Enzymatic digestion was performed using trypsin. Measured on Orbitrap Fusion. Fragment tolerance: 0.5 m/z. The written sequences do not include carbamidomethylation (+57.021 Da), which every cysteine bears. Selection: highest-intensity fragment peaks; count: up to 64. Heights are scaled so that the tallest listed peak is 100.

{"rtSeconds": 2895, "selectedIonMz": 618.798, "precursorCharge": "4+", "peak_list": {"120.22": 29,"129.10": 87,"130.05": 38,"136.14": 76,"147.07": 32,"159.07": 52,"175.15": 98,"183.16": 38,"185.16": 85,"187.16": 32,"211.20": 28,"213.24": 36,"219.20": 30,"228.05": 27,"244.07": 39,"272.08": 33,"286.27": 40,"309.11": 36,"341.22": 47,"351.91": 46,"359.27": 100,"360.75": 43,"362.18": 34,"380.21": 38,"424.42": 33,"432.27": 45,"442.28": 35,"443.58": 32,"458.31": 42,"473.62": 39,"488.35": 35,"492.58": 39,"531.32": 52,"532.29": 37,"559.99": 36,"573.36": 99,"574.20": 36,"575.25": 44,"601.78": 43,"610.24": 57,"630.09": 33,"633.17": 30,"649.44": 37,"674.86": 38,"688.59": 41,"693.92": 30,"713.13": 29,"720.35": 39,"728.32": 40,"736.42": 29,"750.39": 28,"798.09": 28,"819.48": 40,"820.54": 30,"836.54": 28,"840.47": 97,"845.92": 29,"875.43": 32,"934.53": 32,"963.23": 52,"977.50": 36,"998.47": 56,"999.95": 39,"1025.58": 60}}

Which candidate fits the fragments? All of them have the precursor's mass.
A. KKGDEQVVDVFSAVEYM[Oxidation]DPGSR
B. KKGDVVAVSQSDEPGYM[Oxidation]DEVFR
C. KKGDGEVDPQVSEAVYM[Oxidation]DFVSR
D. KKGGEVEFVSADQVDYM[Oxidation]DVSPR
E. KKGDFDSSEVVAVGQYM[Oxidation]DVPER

KKGGEVEFVSADQVDYM[Oxidation]DVSPR, option D. How many b and y ions does each candidate match? 6 for A, 6 for B, 6 for C, 16 for D and 3 for E.

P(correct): 0.99
Annotated peaks:
359.27: y3
573.36: y5
175.15: y1
129.10: b2^2+
136.14: immonium Y
998.47: y8
458.31: y4
688.59: b13^2+
286.27: a3
720.35: y6
574.20: y5 isotope
272.08: y2
875.43: b8
120.22: immonium F